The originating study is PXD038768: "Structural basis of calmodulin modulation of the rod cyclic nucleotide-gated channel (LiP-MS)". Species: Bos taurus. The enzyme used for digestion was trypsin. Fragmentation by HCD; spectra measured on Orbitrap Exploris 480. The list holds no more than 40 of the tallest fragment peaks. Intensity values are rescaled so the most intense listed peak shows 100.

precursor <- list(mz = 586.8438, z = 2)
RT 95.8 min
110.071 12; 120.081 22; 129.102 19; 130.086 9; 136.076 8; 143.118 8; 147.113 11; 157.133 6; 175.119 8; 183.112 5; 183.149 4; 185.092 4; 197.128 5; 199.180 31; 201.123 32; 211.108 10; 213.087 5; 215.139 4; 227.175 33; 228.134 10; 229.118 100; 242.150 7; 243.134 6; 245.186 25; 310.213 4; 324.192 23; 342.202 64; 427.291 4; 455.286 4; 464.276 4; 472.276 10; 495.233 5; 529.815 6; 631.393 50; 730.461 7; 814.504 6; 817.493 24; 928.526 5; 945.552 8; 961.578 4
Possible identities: {"GGLQSVPIVFR": "99%"}
Chemical formula: C54H89N15O14 | Mass error: +1.5 ppm | Explained intensity: 23% | Cleavages seen: 5 of 10 | Protein: Pyruvate dehydrogenase E1 component subunit beta, mitochondrial (PDHB, P11966) | Residues: 135-145
Explained peaks: {"631.393": "y5", "817.493": "y7", "120.081": "imm. F", "228.134": "b3", "175.119": "y1", "945.552": "y8", "730.461": "y6", "928.526": "y8-NH3", "310.213": "int VPI", "464.276": "y8-H2O^2"}